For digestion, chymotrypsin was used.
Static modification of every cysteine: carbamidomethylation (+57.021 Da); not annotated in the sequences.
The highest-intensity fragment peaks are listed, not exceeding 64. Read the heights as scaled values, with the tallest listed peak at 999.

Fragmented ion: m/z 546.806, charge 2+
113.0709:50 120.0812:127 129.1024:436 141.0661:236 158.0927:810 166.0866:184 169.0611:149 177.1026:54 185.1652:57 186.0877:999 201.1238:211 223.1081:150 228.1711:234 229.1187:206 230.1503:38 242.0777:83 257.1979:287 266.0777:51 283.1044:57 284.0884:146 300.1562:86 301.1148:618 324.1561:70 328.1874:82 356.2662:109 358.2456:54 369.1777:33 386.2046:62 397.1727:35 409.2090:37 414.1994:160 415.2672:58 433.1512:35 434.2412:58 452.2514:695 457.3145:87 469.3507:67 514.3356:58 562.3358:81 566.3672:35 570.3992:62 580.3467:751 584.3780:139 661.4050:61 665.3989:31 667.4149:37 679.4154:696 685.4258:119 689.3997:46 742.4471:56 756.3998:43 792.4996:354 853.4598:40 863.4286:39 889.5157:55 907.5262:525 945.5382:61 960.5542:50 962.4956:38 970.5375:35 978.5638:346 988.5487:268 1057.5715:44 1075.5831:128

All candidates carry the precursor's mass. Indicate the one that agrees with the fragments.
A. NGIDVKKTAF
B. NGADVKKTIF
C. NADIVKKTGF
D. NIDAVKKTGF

Candidate C. Ion matches (b and y): 2 for A, 2 for B, 12 for C and 8 for D.

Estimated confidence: 99%
Peak annotations: [(120.0812, "imm. F"), (158.0927, "a2"), (166.0866, "y1"), (169.0611, "b2-NH3"), (186.0877, "b2"), (201.1238, "int. DI-CO"), (223.1081, "y2"), (228.1711, "int. VK"), (229.1187, "int. DI"), (230.1503, "int. KT"), (257.1979, "int. KK"), (283.1044, "b3-H2O"), (284.0884, "b3-NH3"), (300.1562, "int. ADI"), (301.1148, "b3"), (324.1561, "y3"), (328.1874, "int. DIV"), (356.2662, "int. VKK"), (358.2456, "int. KKT"), (386.2046, "a4"), (397.1727, "b4-NH3"), (414.1994, "b4"), (415.2672, "int. KKTG"), (434.2412, "y4-H2O"), (452.2514, "y4"), (457.3145, "int. VKKT"), (469.3507, "int. IVKK"), (562.3358, "y5-H2O"), (580.3467, "y5"), (661.4050, "y6-H2O"), (679.4154, "y6"), (792.4996, "y7"), (889.5157, "y8-H2O"), (907.5262, "y8"), (960.5542, "y9-H2O"), (978.5638, "y9")]